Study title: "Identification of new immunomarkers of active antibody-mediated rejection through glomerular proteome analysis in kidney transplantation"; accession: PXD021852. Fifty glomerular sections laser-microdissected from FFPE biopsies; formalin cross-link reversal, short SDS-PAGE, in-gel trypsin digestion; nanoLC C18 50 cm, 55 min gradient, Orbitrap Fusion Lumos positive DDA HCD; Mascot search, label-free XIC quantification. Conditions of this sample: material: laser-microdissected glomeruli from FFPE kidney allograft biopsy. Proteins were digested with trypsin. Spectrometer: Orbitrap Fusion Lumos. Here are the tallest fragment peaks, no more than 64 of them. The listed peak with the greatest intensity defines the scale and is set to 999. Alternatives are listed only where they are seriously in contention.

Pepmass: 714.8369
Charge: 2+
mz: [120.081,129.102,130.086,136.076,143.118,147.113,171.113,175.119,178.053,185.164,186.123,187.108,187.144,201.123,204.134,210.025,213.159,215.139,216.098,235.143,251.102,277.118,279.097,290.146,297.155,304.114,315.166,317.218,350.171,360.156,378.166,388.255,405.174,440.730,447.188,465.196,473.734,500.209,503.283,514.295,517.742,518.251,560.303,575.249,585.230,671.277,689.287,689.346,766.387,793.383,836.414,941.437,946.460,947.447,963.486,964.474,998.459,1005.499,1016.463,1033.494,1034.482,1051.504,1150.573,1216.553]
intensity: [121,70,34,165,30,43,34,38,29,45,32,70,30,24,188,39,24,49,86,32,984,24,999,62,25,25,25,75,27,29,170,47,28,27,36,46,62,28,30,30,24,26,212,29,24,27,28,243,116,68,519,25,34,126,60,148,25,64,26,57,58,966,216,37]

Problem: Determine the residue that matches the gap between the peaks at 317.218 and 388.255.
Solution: The distance between the peaks is 71.037, which fits the residue mass of alanine (A), 71.037.

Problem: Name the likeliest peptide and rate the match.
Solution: {"DYVSQFEGS(+27.99)ALGK": 0.90}

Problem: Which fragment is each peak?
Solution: 279.097 = b2 | 251.102 = a2 | 1051.504 = y10 | 836.414 = y8 | 689.346 = y7 | 1150.573 = y11 | 560.303 = y6 | 204.134 = y2 | 378.166 = b3 | 136.076 = imm(Y) | 964.474 = y9 | 947.447 = y9-NH3 | 120.081 = imm(F) | 216.098 = internal-SQ | 317.218 = y3 | 129.102 = y1-H2O | 187.108 = y2-NH3 | 473.734 = y9-H2O++ | 1034.482 = y10-NH3 | 1033.494 = y10-H2O | 388.255 = y4 | 465.196 = b4 | 147.113 = y1 | 447.188 = b4-H2O | 171.113 = internal-LG | 130.086 = y1-NH3 | 946.460 = y9-H2O | 186.123 = y2-H2O | 503.283 = y5 | 143.118 = internal-LG-CO | 575.249 = b5-H2O | 360.156 = b3-H2O | 405.174 = internal-QFE | 350.171 = a3 | 315.166 = internal-VSQ | 297.155 = internal-VSQ-H2O | 517.742 = y10-NH3++ | 277.118 = internal-FE

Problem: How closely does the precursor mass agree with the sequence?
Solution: The error is +1.7 ppm, given a calculated m/z of 714.8357.

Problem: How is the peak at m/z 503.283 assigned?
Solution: Peak m/z 503.283 -> y5: the last 5 residues (SALGK), charge 1+.

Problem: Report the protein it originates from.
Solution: Apolipoprotein A-I (APOA1, P02647), residues 52 to 64.

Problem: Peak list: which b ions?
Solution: b2, b3 and b4.